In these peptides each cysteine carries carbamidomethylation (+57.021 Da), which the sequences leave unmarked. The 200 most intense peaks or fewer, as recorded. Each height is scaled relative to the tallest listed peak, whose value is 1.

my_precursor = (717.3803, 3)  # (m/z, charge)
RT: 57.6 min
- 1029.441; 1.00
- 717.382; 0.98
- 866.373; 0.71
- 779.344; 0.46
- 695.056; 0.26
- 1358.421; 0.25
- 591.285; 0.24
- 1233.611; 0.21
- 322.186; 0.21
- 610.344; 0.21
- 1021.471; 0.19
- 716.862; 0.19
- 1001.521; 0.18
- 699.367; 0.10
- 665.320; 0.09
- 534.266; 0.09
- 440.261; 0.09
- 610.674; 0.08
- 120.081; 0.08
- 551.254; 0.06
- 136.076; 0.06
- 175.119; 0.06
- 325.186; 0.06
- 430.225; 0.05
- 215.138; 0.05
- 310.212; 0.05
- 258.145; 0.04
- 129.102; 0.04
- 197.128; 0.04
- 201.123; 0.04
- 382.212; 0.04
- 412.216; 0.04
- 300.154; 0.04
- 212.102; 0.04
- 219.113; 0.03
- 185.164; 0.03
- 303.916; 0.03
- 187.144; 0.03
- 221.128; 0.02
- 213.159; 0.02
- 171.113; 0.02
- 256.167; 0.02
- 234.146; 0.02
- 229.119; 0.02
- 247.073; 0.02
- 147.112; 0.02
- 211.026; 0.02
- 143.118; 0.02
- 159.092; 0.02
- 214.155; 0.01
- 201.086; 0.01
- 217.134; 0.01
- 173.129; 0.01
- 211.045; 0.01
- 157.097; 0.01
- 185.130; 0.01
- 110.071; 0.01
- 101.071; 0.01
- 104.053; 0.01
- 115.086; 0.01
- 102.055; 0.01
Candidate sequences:
1. ITLVSPNIGLIYSGMGPDFR (0.90)
Mods: none
Explained intensity: 64%
Backbone bonds with an ion: 9 of 19
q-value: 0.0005
Protein match: Proteasome subunit alpha type (PPAR00522_LOCUS8797, A0A7S0UYQ3)
Location: 65-84
Observed mass: 2149.119 Da
Matched peaks: 104.05: Imm-M | 120.08: Imm-F | 136.08: Imm-Y | 143.12: int(IG-CO) | 171.11: int(IG) | 175.12: y1 | 185.16: int(LV-CO) | 187.14: a2 | 197.13: b2-H2O | 212.10: int(PN) | 213.16: int(LV) | 215.14: b2 | 219.11: y3 2+ | 310.21: b3-H2O | 322.19: y2 | 325.19: int(PNI) | 412.22: int(SPNI) | 534.27: y4 | 591.29: y5 | 717.38: prec 3+ | 779.34: y7 | 866.37: y8 | 1029.44: y9

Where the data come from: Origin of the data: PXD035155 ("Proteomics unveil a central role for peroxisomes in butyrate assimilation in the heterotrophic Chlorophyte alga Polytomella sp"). The sample analysed here came from Polytomella sp. SAG 198.80. Recorded for this sample: strain: SAG 198.80; material: cells; medium: HAP medium with acetate (1 gC/L); time: exponential growth phase. Digested with trypsin. Tandem mass spectra were obtained on Q Exactive HF.